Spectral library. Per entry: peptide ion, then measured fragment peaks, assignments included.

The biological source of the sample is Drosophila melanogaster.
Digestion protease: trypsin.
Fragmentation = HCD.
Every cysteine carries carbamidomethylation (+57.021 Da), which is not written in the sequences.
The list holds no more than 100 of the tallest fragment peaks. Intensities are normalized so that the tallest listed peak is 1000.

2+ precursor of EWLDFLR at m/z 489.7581
* (209.879, 1000)
* (550.301, 610) y4
* (663.386, 531) y5
* (435.274, 404) y3
* (270.126, 275)
* (303.395, 267)
* (120.082, 266) imm. F
* (175.120, 244) y1
* (298.120, 177) b2-H2O
* (130.066, 148)
* (288.135, 131) a2
* (132.081, 130)
* (157.062, 125)
* (229.119, 117) int LD
* (187.087, 113)
* (288.204, 108) y2
* (209.890, 91)
* (280.109, 74)
* (186.089, 74)
* (201.124, 66) int LD-CO
* (159.092, 64) imm. W
* (136.076, 60)
* (849.458, 60) y6
* (158.093, 56) y1-NH3
* (129.102, 53)
* (147.113, 48)
* (209.896, 47)
* (153.067, 45)
* (384.426, 45)
* (533.276, 44) y4-NH3
* (139.051, 44)
* (187.145, 43)
* (105.789, 39)
* (383.207, 39)
* (121.924, 38)
* (370.896, 38)
* (180.481, 37)
* (153.193, 37)
* (271.177, 37) y2-NH3
* (417.223, 37)
* (481.963, 37)
* (496.022, 36)
Match probability: 0.99

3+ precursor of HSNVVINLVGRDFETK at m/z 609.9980
* (110.072, 1000) imm. H
* (248.162, 413) y2
* (200.140, 380) int IN-CO
* (991.532, 323)
* (225.099, 292) b2
* (129.103, 258) y1-H2O
* (147.113, 239) y1
* (537.280, 238) b5
* (251.104, 215)
* (228.135, 197) int IN
* (438.211, 191) b4
* (878.444, 185)
* (852.424, 172) y7
* (130.087, 170) y1-NH3
* (120.081, 167) imm. F
* (1178.620, 164) y10
* (951.493, 157) y8
* (793.389, 148)
* (675.333, 134)
* (202.083, 127) int SN
* (301.152, 127) int SNV
* (990.531, 127)
* (877.438, 127)
* (662.347, 122)
* (745.410, 117)
* (764.408, 116) b7
* (303.403, 115)
* (341.220, 115) int INL
* (845.963, 112) y15(2+)
* (790.916, 110) b14(2+)
* (940.456, 110)
* (279.099, 105)
* (574.285, 104)
* (1291.705, 104) y11
* (646.337, 100)
* (908.489, 99)
* (650.365, 98) b6
* (244.167, 91)
* (230.151, 90) y2-H2O
* (1064.582, 85) y9
* (781.912, 79) b14-H2O(2+)
* (604.326, 77) precursor-NH3(3+)
* (187.145, 75)
* (666.362, 74)
* (524.273, 73) y4
* (197.104, 64) a2
* (339.143, 64) b3
* (104.054, 63)
* (645.333, 63)
* (186.125, 63) int NV-CO
* (603.995, 63) precursor-H2O(3+)
* (214.119, 62) int NV
* (446.274, 57)
* (185.166, 56) int VI-CO
* (136.076, 55)
* (183.113, 55)
* (175.120, 54)
* (400.220, 51) int SNVV
* (802.949, 51) y14(2+)+i
* (1443.756, 50)
* (744.402, 49)
* (215.140, 47)
* (779.443, 46)
* (664.442, 45)
* (802.445, 44) y14(2+)
* (410.214, 44) a4
* (788.418, 44)
* (557.242, 43)
* (876.449, 43)
* (519.269, 43) b5-H2O
* (1004.565, 43)
* (182.045, 42)
* (313.188, 41) int NVV
* (1143.613, 41)
* (989.527, 40)
* (958.521, 40)
* (509.284, 40) a5
* (291.121, 40)
* (217.138, 40)
* (1390.772, 39) y12
* (152.082, 39)
* (1357.730, 38)
* (1044.547, 38)
* (695.891, 38) y12(2+)
* (767.382, 36)
* (602.353, 35)
* (652.859, 35) b12(2+)
* (213.161, 34) int VI
* (454.306, 34)
* (715.438, 34)
* (726.394, 34) b13(2+)
* (851.456, 33)
* (159.092, 33)
* (835.406, 33) y7-NH3
* (1356.737, 33)
* (931.466, 32)
* (933.479, 32) y8-H2O
* (305.183, 32)
* (561.301, 32)
* (155.119, 32)
Match probability: 0.99

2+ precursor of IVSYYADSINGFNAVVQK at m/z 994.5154
* (210.375, 1000)
* (210.388, 670)
* (303.401, 499)
* (976.524, 412) y9
* (374.242, 281) y3
* (213.161, 270) b2
* (136.076, 267) imm. Y
* (300.193, 239) b3
* (862.482, 231) y8
* (185.166, 228) a2
* (1362.703, 224) y13
* (1291.667, 223) y12
* (1176.646, 216) y11
* (282.182, 203) b3-H2O
* (251.104, 162) int SY
* (258.147, 156) y2-NH3
* (414.169, 143) int SYY
* (1526.773, 141)
* (129.103, 136) y1-H2O
* (1525.783, 130) y14
* (445.247, 129) b4-H2O
* (147.113, 128) y1
* (485.203, 125) int SYYA
* (417.251, 124)
* (658.395, 122) y6
* (1146.605, 112)
* (223.109, 108) int SY-CO
* (120.082, 102) imm. F
* (473.310, 102) y4
* (805.465, 85) y7
* (600.233, 84)
* (1320.683, 83)
* (244.168, 80)
* (167.083, 78)
* (675.334, 78)
* (175.092, 77)
* (101.072, 77) imm. Q
* (223.156, 73)
* (345.019, 68)
* (228.398, 66)
* (113.966, 65)
* (210.024, 63)
* (109.565, 58)
Match probability: 0.99

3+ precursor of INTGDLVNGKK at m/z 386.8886
* (201.124, 1000)
* (129.103, 963) y1-H2O
* (157.134, 742)
* (203.140, 705)
* (446.274, 653) y4
* (185.129, 558)
* (830.477, 542) y8
* (147.113, 513) y1
* (130.087, 389) y1-NH3
* (512.322, 383)
* (545.343, 374) y5
* (185.166, 364)
* (186.125, 320)
* (560.316, 273)
* (274.104, 240) int TGD
* (211.056, 230)
* (183.114, 228)
* (658.432, 225) y6
* (625.406, 216)
* (283.141, 209)
* (773.453, 208) y7
* (597.410, 208)
* (641.402, 207) y6-NH3
* (110.072, 205)
* (188.104, 201)
* (429.248, 193) y4-NH3
* (228.135, 188) b2
* (543.261, 185)
* (332.231, 176) y3
* (308.173, 171)
* (120.081, 162)
* (244.167, 160)
* (399.236, 151) int VNGK
* (211.069, 147)
* (216.099, 142)
* (371.121, 133)
* (171.077, 131)
* (213.161, 127)
* (201.088, 126)
* (160.080, 123)
* (173.093, 121)
* (104.054, 121)
* (141.103, 119)
* (159.077, 119)
* (143.082, 115)
* (173.129, 114)
* (559.330, 113)
* (484.326, 113)
* (373.155, 102)
* (211.109, 98) b2-NH3
* (542.261, 96)
* (256.094, 95) int TGD-H2O
* (447.236, 93)
* (372.153, 93)
* (303.394, 90)
* (211.078, 90)
* (484.204, 89) b5-NH3
* (298.214, 87)
* (136.076, 87)
* (229.120, 84)
* (290.162, 84)
* (300.168, 81) int NGK
* (175.120, 78)
* (483.221, 77) b5-H2O
* (442.266, 72)
* (275.209, 72) y2
* (205.101, 70)
* (200.140, 69) a2
* (286.141, 69) int GDL
* (131.082, 69)
* (424.258, 63)
* (456.211, 63)
* (514.775, 62) y10-NH3(2+)
* (370.137, 62)
* (260.198, 62)
* (941.508, 60)
* (382.209, 60)
* (528.316, 59) y5-NH3
* (466.266, 58) y9(2+)
* (501.233, 57) b5
* (282.157, 56)
* (102.056, 55)
* (772.486, 53)
* (169.098, 52)
* (129.067, 52)
* (466.196, 51)
* (240.135, 51)
* (155.119, 50)
* (660.402, 49)
* (138.092, 49)
* (931.523, 48) y9
* (558.328, 48)
* (597.295, 45) b6-NH3
* (226.156, 44)
* (826.515, 43)
* (596.308, 42) b6-H2O
* (238.083, 41)
* (284.089, 40)
* (438.200, 39)
* (525.251, 38)
Match probability: 0.99